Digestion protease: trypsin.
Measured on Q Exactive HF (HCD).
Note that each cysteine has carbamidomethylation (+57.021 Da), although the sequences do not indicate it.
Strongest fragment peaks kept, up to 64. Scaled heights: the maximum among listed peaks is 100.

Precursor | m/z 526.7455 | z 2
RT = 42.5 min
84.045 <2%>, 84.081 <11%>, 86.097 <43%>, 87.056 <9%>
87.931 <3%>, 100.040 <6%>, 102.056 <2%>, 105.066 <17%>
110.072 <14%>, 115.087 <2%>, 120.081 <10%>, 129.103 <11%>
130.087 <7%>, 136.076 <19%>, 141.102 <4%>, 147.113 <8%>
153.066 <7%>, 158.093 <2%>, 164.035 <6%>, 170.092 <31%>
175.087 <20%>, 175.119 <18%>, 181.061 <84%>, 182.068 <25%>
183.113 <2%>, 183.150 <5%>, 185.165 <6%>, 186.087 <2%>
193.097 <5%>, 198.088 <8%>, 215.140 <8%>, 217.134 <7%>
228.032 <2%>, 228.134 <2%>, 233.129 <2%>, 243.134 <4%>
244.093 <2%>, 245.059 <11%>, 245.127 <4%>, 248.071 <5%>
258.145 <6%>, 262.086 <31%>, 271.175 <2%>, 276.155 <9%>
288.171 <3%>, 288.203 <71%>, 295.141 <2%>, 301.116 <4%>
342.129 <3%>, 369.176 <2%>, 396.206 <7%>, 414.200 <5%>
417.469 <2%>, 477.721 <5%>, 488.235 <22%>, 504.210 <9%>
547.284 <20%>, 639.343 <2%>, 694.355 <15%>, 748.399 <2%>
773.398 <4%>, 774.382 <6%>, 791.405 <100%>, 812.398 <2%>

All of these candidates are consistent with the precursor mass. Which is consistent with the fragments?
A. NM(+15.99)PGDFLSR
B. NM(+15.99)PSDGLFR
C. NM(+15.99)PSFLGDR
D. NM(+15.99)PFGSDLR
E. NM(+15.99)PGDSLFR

D: NM(+15.99)PFGSDLR. b and y ion matches: 5 for A, 5 for B, 5 for C, 7 for D and 5 for E.

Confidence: confident
Ions assigned: 791.41 -> y7; 288.20 -> y2; 86.10 -> imm L/I; 262.09 -> b2; 547.28 -> y5; 175.12 -> y1; 694.36 -> y6; 245.06 -> b2-NH3; 120.08 -> imm F; 504.21 -> int PFGSD; 87.06 -> a1; 198.09 -> b2-CH4SO; 217.13 -> int PF-CO; 396.21 -> y7^2; 774.38 -> y7-NH3; 245.13 -> int PF; 773.40 -> y7-H2O; 295.14 -> b3-CH4SO; 271.18 -> y2-NH3; 158.09 -> y1-NH3